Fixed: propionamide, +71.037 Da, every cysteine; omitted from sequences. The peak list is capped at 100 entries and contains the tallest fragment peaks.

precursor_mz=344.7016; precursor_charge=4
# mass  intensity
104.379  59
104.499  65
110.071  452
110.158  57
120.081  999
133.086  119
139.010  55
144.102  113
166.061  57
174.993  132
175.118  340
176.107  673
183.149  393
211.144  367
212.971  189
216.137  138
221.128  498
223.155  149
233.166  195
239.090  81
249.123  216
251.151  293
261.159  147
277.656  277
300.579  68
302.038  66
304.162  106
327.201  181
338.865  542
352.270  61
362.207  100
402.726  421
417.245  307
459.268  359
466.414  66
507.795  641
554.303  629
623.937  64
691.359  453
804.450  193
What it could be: {"IFTPLLHHIER": "very strong"}
Modifications: none; Molecular formula: C65H102N18O15; Calculated mass: 1374.7772 Da; Bonds covered: 8 of 10; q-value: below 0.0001; Protein's organism: Bos taurus; Residues the ladder does not order: I1-F2, P4-L5
Fragment ions: 175.118 -> y1 +R; 304.162 -> y2 +E; 417.245 -> y3 +I; 554.303 -> y4 +H; 277.656 -> y4++; 691.359 -> y5 +H; 804.450 -> y6 +L; 402.726 -> y6++; 507.795 -> y8++ +PL; 338.865 -> y8+++; 261.159 -> b2 +IF; 362.207 -> b3 +T; 233.166 -> a2; 459.268 -> precursor+++; 183.149 -> int. PL-CO; 211.144 -> int. PL; 221.128 -> int. FT-CO; 223.155 -> int. LH-CO; 249.123 -> int. FT; 251.151 -> int. LH; 110.071 -> immonium H; 120.081 -> immonium F

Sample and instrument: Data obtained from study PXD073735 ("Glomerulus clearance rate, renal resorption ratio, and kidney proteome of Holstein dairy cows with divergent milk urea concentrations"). The sample derives from Bos taurus. Proteins were digested with trypsin. MS/MS acquired on Q Exactive HF.